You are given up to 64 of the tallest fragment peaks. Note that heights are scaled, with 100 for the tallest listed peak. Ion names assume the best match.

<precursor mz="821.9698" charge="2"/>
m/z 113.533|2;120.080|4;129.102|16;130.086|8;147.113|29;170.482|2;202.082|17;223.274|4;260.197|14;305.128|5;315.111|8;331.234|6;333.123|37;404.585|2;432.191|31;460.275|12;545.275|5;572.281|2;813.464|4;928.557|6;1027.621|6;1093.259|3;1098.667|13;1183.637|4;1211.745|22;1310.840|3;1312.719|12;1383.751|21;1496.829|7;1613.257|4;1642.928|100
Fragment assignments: 129.102 (y1-H2O), 130.086 (y1-NH3), 147.113 (y1), 202.082 (b2), 260.197 (y2), 305.128 (a3), 315.111 (b3-H2O), 331.234 (y3), 333.123 (b3), 432.191 (b4), 460.275 (y4), 545.275 (b5), 813.464 (prec-NH3++), 928.557 (y8), 1027.621 (y9), 1098.667 (y10), 1211.745 (y11), 1312.719 (b12), 1383.751 (b13), 1496.829 (b14), 1642.928 (prec)
Best candidate: [+43.0058]-ASMVLAVNRVVEAIK
Probability correct: 85%
Lower-ranked matches: none of these (15%)
Mods: carbamylation on the N-terminus; Elemental formula: C71H127N21O21S; Share of listed intensity explained: 92%; Precursor neutral mass: 1641.925 Da; Stretches of unproven order: A1-S2, N8-V11

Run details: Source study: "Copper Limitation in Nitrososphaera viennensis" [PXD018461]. The sample comes from Nitrososphaera viennensis EN76. The proteins underwent trypsin digestion. Recorded on Q Exactive Plus. Fragment m/z values are singly charged equivalents where a charge could be assigned, and as recorded otherwise.